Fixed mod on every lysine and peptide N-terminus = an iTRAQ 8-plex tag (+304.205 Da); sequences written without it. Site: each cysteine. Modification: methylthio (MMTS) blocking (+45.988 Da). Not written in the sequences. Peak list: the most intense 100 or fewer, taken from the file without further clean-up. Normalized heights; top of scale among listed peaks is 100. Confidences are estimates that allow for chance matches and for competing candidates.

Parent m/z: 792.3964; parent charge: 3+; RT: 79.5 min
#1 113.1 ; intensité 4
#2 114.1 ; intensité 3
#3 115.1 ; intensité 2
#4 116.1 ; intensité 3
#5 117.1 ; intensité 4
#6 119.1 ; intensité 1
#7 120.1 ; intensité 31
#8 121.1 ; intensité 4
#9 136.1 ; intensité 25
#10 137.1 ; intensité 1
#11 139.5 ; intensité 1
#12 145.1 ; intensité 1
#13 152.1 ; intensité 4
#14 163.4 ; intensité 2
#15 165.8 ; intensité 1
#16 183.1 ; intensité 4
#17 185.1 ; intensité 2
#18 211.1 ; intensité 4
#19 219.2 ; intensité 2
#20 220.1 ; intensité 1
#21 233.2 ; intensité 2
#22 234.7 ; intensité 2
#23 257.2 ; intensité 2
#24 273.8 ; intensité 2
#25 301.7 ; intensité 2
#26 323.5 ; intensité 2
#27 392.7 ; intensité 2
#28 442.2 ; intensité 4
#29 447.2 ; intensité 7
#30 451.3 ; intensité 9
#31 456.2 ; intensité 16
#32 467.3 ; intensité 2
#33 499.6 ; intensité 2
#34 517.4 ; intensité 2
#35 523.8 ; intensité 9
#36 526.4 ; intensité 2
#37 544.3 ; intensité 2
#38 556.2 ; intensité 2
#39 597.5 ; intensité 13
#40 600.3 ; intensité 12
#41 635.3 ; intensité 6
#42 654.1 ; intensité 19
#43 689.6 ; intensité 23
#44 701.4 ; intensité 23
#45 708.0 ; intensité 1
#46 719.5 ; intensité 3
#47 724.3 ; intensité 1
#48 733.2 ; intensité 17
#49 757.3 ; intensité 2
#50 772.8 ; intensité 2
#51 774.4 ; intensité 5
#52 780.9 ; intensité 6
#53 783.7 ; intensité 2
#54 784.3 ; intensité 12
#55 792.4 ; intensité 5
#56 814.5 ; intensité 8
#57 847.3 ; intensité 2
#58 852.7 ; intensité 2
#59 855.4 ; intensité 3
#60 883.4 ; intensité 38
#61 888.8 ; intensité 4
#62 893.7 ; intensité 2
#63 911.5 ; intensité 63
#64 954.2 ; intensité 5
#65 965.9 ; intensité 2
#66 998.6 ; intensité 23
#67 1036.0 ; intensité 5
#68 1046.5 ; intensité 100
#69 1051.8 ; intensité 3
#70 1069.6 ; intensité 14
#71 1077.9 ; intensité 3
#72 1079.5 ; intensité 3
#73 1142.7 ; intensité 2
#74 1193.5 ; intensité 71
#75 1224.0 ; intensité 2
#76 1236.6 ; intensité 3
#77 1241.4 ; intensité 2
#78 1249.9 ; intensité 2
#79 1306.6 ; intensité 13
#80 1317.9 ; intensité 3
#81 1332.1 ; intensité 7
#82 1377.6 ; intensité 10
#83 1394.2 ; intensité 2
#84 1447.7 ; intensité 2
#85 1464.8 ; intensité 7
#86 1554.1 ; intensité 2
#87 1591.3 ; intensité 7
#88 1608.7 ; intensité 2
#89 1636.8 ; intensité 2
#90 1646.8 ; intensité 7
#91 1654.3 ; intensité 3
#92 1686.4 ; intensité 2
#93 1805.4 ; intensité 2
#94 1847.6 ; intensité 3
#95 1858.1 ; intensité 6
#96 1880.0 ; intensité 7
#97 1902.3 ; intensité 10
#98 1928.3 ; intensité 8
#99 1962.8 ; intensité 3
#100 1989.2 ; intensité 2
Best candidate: NTDCVYFLASPLTCK (99%)
Modified residues: only the fixed ones | Elemental formula: C90[13C]14H167N23[15N]2O29S4 | Calculated monoisotopic mass: 2374.1655 Da | Backbone bonds with an ion: 12 of 14 | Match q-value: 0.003 | Neutral mass: 2374.167 Da
Fragment annotation:
  136.1 imm. Y
  451.3 y1
  456.2 y5^2
  523.8 b6^2
  597.5 b7^2
  600.3 y2
  635.3 b3
  654.1 b8^2
  689.6 b9^2
  701.4 y3
  733.2 b10^2
  784.3 b4
  814.5 y4
  855.4 a5
  883.4 b5
  911.5 y5
  998.6 y6
  1046.5 b6
  1069.6 y7
  1193.5 b7
  1306.6 b8
  1377.6 b9
  1464.8 b10

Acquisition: Sample source (organism): Vitis vinifera. The study examines how RNAi knockdown of the grape ASR gene VvMSA affects the nuclear proteome of embryogenic cells. Nuclear proteins from wild-type and VvMSA-RNAi cells, four biological replicates each, were split into three sequential extraction fractions. Each fraction set was compared by iTRAQ 8-plex after SCX peptide fractionation. Nuclei isolated; sequential NaCl, H2SO4 and SDS nuclear protein extraction; trypsin digestion; iTRAQ 8-plex labelling; SCX fractionation into 8 master fractions; nano-LC C18 on LTQ-Orbitrap Velos with CID and HCD data-dependent acquisition. Enzyme: trypsin. The data come from LTQ Orbitrap Velos. MS2 resolution: low (0.5 m/z tolerance).